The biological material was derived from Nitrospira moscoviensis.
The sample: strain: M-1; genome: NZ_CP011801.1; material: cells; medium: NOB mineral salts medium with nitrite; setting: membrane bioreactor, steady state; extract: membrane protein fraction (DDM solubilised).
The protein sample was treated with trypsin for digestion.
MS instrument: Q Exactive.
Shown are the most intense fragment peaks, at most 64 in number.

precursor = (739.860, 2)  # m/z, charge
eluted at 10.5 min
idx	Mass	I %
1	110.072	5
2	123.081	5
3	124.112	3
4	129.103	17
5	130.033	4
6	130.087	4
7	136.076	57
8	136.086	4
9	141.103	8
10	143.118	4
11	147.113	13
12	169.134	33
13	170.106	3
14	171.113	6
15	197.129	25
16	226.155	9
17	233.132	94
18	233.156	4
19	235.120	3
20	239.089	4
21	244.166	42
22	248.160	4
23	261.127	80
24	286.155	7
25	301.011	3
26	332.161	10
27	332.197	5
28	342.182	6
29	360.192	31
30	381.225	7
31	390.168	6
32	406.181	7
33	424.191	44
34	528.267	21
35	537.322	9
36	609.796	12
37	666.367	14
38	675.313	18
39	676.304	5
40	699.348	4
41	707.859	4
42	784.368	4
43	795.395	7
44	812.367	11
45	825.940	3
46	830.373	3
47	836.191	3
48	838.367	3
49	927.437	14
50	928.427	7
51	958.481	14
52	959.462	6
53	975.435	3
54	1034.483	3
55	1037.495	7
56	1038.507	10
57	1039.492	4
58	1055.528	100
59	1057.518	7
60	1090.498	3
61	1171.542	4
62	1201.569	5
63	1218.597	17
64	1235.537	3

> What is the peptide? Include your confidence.
M[+15.9949]LYPYEERHPK 99%

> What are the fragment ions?
| m/z | ion |
|---|---|
| 1055.528 | y(8) |
| 233.132 | a(2) |
| 261.127 | b(2) |
| 136.076 | imm(Y) |
| 424.191 | b(3) |
| 244.166 | y(2) |
| 360.192 | b(3)-CH4SO |
| 197.129 | b(2)-CH4SO |
| 528.267 | y(8)++ |
| 675.313 | PYEER internal |
| 129.103 | y(1)-H2O |
| 1218.597 | y(9) |
| 666.367 | y(5) |
| 958.481 | y(7) |
| 147.113 | y(1) |
| 609.796 | y(9)++ |
| 812.367 | PYEERH internal |
| 1038.507 | y(8)-NH3 |
| 537.322 | y(4) |
| 226.155 | y(2)-H2O |
| 406.181 | b(3)-H2O |
| 381.225 | y(3) |
| 390.168 | PYE internal |
| 110.072 | imm(H) |
| 1201.569 | y(9)-NH3 |
| 130.087 | y(1)-NH3 |
| 707.859 | parent-CH4SO++ |
| 235.120 | HP internal |

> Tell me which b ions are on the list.
b2 and b3.

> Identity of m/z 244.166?
Assignment for m/z 244.166: y(2), i.e. the last 2 residues (PK), charge 1+.

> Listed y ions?
y1, y2, y3, y4, y5, y7, y8 and y9.